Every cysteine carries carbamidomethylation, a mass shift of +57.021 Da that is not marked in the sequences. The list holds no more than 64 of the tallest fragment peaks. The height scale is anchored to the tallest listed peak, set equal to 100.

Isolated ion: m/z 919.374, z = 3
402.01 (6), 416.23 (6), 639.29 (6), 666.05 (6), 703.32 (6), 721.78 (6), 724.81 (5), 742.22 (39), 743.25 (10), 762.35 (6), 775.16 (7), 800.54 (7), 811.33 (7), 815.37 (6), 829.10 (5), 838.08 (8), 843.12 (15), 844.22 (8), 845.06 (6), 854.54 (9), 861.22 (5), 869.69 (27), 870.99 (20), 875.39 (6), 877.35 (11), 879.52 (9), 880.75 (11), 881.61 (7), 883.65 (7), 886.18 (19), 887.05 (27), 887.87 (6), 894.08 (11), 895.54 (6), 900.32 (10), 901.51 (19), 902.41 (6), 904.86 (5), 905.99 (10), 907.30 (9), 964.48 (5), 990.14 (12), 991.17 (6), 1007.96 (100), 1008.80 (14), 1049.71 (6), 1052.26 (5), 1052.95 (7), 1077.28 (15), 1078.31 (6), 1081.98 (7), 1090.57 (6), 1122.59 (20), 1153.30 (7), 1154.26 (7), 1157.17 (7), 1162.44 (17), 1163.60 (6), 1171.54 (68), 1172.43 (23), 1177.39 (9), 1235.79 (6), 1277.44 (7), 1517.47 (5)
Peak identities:
  843.12 y7
  990.14 y8 +F
  1077.28 y9 +S
  1277.44 y11 +SL
  639.29 y11++
  703.32 y12++ +Q
  1007.96 y17++
  1171.54 y20++ +PMV
  742.22 b6
  883.65 b15++
  762.35 y14-H3PO4++
  1162.44 y20-H2O++
  1122.59 y20-H3PO4++ or y19++
  887.05 precursor-H3PO4+++
  743.25 b6 13C
  844.22 y7 13C
  991.17 y8 13C
  1078.31 y9 13C
Possible peptides:
#1 DLWPMVS(ph)PEDTQSLSFSEES(ph)PSK (prob. 55%)
#2 DLWPMVS(ph)PEDTQSLSFSEESPS(ph)K (prob. 10%)
#3 DLWPMVSPEDTQS(ph)LSFSEES(ph)PSK (prob. 5%)
#4 DLWPMVSPEDT(ph)QSLSFSEES(ph)PSK (prob. 5%)
#5 anything else (prob. 25%)
Protein: Microtubule-associated protein 1A (Map1a, Q9QYR6) | Protein's organism: Mus musculus

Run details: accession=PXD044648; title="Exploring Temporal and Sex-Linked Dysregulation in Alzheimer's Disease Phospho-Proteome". The sample derives from Mus musculus. Conditions of this sample: material: hippocampus; time: 9 months of age; extract: TiO2-enriched phosphopeptides. The peptides come from proteins digested with trypsin. Acquired on LTQ Orbitrap Elite with CID. Fragment tolerance: 0.5 m/z.